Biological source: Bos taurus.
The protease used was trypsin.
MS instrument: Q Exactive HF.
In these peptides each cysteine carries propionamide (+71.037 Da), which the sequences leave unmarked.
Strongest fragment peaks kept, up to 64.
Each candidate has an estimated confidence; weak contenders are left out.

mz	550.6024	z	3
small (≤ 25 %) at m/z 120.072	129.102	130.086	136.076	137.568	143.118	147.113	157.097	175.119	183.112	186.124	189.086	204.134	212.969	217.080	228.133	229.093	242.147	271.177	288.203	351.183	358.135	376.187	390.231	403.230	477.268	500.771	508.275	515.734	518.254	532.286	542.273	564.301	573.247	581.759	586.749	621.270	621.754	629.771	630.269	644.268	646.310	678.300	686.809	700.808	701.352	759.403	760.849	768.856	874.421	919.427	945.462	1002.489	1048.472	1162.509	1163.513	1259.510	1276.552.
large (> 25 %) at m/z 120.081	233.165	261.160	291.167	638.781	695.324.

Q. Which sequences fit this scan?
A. IFINNEW(+31.99)HSSVSGK (confidence 0.90)

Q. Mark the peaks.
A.
120.081  Imm-F
129.102  y1-H2O
130.086  y1-NH3
147.113  y1
186.124  y2-H2O
204.134  y2
228.133  int. IN
229.093  int. NN
233.165  a2
261.160  b2
291.167  y3
351.183  y7++
358.135  int. NNE
390.231  y4
477.268  y5
515.734  y9-H2O++
564.301  y6
573.247  y10-NH3++
581.759  y10++
629.771  y11-H2O++
630.269  y11-NH3++
638.781  y11++
686.809  y12-NH3++
695.324  y12++
701.352  y7
768.856  y13++
919.427  y8
1048.472  y9
1162.509  y10
1163.513  y10 iso1
1276.552  y11

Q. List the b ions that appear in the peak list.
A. b2.